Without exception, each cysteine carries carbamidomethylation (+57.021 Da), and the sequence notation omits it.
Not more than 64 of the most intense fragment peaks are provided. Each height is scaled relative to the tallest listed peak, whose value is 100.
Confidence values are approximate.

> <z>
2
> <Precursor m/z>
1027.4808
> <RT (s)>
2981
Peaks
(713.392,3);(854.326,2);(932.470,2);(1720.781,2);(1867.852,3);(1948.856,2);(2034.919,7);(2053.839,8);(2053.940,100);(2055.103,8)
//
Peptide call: SVFHCTVEYSMPNNQIK, low
Precursor neutral mass: 2052.947 Da
Peak labels:
713.392 → y6
1720.781 → y14
1867.852 → y15
2053.940 → parent

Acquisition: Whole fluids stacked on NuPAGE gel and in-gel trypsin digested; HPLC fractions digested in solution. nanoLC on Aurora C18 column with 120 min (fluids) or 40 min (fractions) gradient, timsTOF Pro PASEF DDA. Peptides were produced with trypsin as the protease. Acquisition was done on timsTOF Pro.